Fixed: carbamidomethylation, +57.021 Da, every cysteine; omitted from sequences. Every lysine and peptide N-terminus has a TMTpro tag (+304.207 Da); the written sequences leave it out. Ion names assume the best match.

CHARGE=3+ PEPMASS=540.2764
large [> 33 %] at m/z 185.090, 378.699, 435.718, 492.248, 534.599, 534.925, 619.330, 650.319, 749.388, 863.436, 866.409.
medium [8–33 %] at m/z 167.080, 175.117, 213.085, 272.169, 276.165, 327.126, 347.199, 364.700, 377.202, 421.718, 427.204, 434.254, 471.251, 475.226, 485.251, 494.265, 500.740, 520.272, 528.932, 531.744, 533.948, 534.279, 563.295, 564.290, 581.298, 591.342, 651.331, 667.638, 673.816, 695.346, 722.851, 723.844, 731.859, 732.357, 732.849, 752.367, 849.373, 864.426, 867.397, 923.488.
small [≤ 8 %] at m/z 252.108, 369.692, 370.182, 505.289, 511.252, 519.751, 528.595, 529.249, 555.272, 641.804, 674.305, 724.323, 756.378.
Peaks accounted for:
- 175.117: y(1)
- 252.108: internal-NH
- 369.692: b(4)-H2O^2+
- 370.182: b(4)-NH3^2+
- 378.699: b(4)^2+
- 427.204: b(5)-NH3^2+
- 434.254: b(1)
- 435.718: b(5)^2+
- 475.226: y(4)-NH3
- 485.251: b(6)^2+
- 492.248: y(4)
- 500.740: y(9)^2+
- 505.289: b(2)
- 534.279: prec-H2O^3+
- 534.599: prec-NH3^3+
- 555.272: b(8)-H2O^2+
- 563.295: y(5)
- 564.290: b(8)^2+
- 591.342: a(3)
- 619.330: b(3)
- 650.319: y(6)
- 722.851: b(11)^2+
- 732.357: y(7)-NH3
- 749.388: y(7)
- 756.378: b(4)
- 863.436: y(8)
Call: EANHNVSAPYGR
Certainty: 99%
Lower-ranked matches: none
Monoisotopic mass: 1617.8184 Da
Bond coverage: 9 of 11
Measured neutral mass: 1617.807 Da
Order not shown by the fragments: P9-G11

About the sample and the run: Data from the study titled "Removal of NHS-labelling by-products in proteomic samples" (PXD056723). Species listed for the study: Homo sapiens and Bos taurus. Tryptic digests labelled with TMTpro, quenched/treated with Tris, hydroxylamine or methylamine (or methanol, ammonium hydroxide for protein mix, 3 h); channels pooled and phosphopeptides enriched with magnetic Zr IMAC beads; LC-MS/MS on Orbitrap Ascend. Proteins were cut into peptides with trypsin. Instrument: Orbitrap Ascend (fragmentation by HCD).